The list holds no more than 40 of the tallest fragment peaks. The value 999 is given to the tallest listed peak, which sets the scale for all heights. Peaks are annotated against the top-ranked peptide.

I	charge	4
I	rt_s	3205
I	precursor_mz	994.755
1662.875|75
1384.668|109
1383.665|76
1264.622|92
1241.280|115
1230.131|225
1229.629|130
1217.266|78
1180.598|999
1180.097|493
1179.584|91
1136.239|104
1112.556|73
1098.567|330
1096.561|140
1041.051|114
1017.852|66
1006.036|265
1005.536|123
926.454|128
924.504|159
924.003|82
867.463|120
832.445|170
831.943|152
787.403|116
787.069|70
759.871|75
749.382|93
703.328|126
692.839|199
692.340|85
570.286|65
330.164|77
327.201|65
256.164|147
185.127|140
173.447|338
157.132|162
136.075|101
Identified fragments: 1096.56: y10+; 1662.88: y15+; 831.94: y15++; 867.46: y16++ +A; 924.00: y17++ +L; 1005.54: y18++ +Y; 1041.05: y19++ +A; 1098.57: y20++ +D; 1180.10: y21++ +Y; 787.07: y21+++; 1229.63: y22++ +V; 1112.56: y31+++; 1136.24: y32+++ +A; 1217.27: y34+++ +NE; 1264.62: y36+++ +AA; 185.13: b2+ +AI; 256.16: b3+ +A; 327.20: b4+ +A; 570.29: b6+ +NE; 926.45: b10+; 157.13: a2+; 136.08: imm. Y; 787.40: y21+++ 13C; 832.45: y15++ 13C; 924.50: y17++ 13C; 1006.04: y18++ 13C; 1180.60: y21++ 13C; 1230.13: y22++ 13C
Sequence: AIAANEADAVTLDAGLVYDAYLAPNNLKPVVAEFYGSK with a sodium ion in place of a proton (+21.982 Da); the site is not settled [0.40]
Measured neutral mass: 3974.991 Da

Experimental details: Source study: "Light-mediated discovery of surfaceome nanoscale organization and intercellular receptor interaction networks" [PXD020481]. Sample details: organism: Homo sapiens; material: purified holo-transferrin coupled to thiorhodamine singlet oxygen generator; biocytin-hydrazide: none; method: nanoLC reversed phase C18, Orbitrap Fusion Lumos, data-dependent acquisition. The digestion used trypsin. Fragmentation was done with HCD.